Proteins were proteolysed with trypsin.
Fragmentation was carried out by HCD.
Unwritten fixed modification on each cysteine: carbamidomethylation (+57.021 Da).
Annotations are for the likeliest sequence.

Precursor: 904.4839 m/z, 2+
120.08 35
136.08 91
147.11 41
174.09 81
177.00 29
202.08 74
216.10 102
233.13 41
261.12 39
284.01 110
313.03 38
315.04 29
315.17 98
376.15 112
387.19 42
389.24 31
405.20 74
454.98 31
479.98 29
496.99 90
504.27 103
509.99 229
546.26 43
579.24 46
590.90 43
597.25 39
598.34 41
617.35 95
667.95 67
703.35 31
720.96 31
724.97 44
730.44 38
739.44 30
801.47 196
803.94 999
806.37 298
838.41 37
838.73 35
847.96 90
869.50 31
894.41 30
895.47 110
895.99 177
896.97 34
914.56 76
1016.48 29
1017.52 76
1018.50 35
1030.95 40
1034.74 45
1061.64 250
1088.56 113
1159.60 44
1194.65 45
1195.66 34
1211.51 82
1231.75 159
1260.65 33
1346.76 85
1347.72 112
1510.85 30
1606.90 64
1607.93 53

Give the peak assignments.
120.08 imm. F; 136.08 imm. Y; 147.11 y1; 174.09 a2; 202.08 b2; 233.13 internal PY-CO; 261.12 internal PY; 376.15 internal PYD; 387.19 y3-H2O; 405.20 y3; 504.27 y4; 546.26 internal PYDGL; 617.35 y5; 730.44 y6; 801.47 y7; 803.94 y14++; 894.41 b8; 895.47 parent-H2O++; 914.56 y8; 1061.64 y9; 1231.75 y11; 1346.76 y12; 1606.90 y14

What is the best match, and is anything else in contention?
NSPYDGLFIALLVEEK
Match confidence: secure
Other candidates: none in contention

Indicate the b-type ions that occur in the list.
b2 and b8.

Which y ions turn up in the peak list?
y1, y3, y4, y5, y6, y7, y8, y9, y11, y12 and y14.

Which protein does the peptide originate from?
Glycoprotein endo-alpha-1,2-mannosidase (MANEA, Q5SRI9), residues 292 to 307.

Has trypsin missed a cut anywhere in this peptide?
No missed sites.